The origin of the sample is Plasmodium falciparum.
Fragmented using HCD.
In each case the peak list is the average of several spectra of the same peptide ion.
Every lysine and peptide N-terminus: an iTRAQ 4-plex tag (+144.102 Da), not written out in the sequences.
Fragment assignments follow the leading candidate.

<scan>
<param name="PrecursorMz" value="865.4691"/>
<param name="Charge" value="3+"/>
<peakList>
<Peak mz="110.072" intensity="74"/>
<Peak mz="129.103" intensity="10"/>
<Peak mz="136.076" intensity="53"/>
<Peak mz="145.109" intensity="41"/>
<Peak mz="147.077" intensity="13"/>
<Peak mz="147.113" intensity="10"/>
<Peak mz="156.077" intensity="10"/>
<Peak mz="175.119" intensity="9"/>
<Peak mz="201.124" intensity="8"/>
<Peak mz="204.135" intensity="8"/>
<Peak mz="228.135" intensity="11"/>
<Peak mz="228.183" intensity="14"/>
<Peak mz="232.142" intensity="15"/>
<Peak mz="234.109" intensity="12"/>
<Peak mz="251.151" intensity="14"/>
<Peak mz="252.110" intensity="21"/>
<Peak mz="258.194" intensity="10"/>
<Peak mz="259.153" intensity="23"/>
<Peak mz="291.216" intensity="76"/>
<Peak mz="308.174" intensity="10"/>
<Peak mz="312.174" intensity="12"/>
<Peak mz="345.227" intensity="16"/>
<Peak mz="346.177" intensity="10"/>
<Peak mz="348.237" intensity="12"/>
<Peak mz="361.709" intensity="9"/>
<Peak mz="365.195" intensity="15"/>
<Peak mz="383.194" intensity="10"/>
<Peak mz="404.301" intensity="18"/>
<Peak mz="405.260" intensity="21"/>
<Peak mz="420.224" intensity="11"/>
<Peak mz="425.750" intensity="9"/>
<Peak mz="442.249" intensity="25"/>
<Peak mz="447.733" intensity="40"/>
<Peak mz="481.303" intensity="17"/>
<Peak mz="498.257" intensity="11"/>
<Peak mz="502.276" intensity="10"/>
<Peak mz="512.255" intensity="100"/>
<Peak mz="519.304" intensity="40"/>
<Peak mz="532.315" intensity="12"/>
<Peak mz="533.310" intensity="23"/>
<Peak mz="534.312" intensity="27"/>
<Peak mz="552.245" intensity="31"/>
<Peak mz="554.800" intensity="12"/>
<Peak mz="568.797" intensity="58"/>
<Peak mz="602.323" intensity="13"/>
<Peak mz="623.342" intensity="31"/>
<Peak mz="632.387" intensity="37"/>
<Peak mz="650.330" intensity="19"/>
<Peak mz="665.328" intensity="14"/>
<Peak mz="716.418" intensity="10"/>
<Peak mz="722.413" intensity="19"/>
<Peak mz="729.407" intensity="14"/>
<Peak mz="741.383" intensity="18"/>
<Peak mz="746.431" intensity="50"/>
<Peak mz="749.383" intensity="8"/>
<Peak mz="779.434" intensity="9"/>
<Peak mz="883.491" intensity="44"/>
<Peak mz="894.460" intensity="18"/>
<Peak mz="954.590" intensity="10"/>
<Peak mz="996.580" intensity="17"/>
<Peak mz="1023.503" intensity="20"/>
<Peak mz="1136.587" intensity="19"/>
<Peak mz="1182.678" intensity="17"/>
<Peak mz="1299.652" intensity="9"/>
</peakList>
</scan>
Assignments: y1 291.216 | y2 405.260 | y3 519.304 | y4 632.387 | y5 746.431 | y6 883.491 | y6^2 442.249 | y7 996.580 | y9 1182.678 | b1 259.153 | b4 623.342 | b4^2 312.174 | b5 722.413 | b5^2 361.709 | b6 779.434 | b7 894.460 | b7^2 447.733 | b8 1023.503 | b8^2 512.255 | b9 1136.587 | b9^2 568.797 | b10 1299.652 | b10^2 650.330 | y3-NH3 502.276 | y5-NH3 729.407 | b12-H2O^2 741.383 | a3 481.303 | int IS 201.124 | int NI 228.135 | int LH 251.151 | int HN 252.110 | int LHN 365.195 | imm. H 110.072 | imm. Y 136.076 | tag ion 145.109
Best candidate: NLHNVGDELYISVIHNINNK, probability 0.99
PTMs: only the fixed ones
Formula: C109[13C]6H184N32[15N]2O34
Explained intensity: 73%
Cleavages seen: 16 of 19